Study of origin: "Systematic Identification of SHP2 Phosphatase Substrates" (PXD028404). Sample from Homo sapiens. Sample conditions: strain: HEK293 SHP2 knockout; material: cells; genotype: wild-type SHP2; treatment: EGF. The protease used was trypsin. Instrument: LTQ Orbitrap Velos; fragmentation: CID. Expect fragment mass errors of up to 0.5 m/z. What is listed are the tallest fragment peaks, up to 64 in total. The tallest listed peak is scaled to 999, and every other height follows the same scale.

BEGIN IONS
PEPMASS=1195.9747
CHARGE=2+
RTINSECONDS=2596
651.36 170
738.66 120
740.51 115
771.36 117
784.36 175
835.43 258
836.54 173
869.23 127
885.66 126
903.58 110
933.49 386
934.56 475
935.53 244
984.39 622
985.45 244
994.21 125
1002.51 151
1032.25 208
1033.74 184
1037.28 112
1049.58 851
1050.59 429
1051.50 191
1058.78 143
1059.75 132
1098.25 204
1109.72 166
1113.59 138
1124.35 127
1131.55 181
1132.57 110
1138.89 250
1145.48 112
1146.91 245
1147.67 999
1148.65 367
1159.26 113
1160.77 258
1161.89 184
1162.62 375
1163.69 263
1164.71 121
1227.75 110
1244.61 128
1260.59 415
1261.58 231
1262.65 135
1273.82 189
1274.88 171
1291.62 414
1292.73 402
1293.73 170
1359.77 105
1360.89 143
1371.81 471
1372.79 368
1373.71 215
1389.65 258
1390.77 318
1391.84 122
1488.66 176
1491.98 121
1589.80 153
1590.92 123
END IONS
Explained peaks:
651.36  y5
784.36  b7-H2O
835.43  y7-H3PO4
836.54  y7-H3PO4 13C
903.58  b8
933.49  y7
934.56  y8-H3PO4
935.53  y8-H3PO4 13C
984.39  b9-H2O
985.45  b9-H2O 13C
1002.51  b9
1049.58  y9-H3PO4
1050.59  y9-H3PO4 13C
1113.59  b10-H2O
1131.55  b10
1132.57  b10 13C
1160.77  y19 2+
1162.62  y10-H3PO4
1163.69  y10-H3PO4 13C
1244.61  b11
1260.59  y10
1261.58  y10 13C
1291.62  y11-H3PO4
1292.73  y11-H3PO4 13C
1359.77  b12
1389.65  y11
1390.77  y12-H3PO4
1391.84  y12-H3PO4 13C
1488.66  y12
1589.80  y13
1590.92  y13 13C
Peptide candidates:
1. AEEVEDETVELDVS[Phospho]DEEM[Oxidation]AR: 90%
Molecular formula: C92H148N23O47PS | Calculated monoisotopic mass: 2389.9356 Da | Intensity explained: 56% | Backbone bonds with an ion: 9 of 19 | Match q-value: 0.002 | Order taken from the database: E2-E7, S14-D15, E16-R20